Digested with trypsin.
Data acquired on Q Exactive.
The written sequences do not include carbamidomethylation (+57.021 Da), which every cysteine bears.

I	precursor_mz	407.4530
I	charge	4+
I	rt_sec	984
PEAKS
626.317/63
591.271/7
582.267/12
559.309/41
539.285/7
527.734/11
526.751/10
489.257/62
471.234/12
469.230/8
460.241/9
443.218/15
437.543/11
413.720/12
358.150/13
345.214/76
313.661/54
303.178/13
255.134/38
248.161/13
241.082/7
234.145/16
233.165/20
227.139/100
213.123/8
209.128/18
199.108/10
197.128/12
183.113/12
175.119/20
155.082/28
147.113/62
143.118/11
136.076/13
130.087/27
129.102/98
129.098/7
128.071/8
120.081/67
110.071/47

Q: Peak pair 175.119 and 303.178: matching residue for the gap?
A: A residue mass of 128.059, that of glutamine (Q), matches the observed gap of 128.059.

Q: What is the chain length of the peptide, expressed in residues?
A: Number of residues: 13.

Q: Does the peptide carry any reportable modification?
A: Negative.

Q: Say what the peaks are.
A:
| m/z | ion |
|---|---|
| 175.119 | y1 |
| 303.178 | y2 |
| 489.257 | y3 |
| 626.317 | y4 |
| 313.661 | y4^2+ |
| 413.720 | y6^2+ |
| 471.234 | y7^2+ |
| 443.218 | y10^3+ |
| 526.751 | y8-H2O^2+ |
| 591.271 | y9-H2O^2+ |
| 539.285 | b5-H2O |
| 110.071 | imm(H) |

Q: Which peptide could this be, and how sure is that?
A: EAVKEEDSIHWQR (0.99)